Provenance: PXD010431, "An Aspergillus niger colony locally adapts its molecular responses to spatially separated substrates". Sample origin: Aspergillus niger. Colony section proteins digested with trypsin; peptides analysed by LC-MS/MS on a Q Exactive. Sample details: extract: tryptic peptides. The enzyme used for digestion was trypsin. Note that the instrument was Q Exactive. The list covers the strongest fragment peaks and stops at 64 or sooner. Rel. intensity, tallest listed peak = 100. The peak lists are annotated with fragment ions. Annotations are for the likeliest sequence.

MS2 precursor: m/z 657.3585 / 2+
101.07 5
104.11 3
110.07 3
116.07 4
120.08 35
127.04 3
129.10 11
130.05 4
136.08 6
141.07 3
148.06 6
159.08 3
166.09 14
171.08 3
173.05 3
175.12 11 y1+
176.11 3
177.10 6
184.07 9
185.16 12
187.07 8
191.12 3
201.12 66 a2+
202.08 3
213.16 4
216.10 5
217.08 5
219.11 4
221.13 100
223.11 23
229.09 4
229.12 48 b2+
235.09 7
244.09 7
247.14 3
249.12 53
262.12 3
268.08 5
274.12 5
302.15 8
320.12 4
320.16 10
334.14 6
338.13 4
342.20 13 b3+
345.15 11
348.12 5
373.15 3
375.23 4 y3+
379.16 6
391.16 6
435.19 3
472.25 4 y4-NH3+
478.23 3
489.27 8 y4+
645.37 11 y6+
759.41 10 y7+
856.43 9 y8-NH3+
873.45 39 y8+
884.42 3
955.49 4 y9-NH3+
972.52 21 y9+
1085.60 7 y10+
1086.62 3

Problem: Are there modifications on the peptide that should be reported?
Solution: No, nothing to report.

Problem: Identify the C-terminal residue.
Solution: Arginine, written R.

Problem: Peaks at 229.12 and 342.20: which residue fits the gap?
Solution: They sit 113.08 apart, and that matches leucine or isoleucine (L/I) (residue mass 113.08).

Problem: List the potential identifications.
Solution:
  DILVNNGVNSIR (99%)

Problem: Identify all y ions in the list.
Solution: y1, y3, y4, y6, y7, y8, y9 and y10.

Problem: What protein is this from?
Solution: Arabinogalactan endo-beta-1,4-galactanase A (galA, Q8X168), residues 50 to 61 (other genes whose proteins hold it: 2).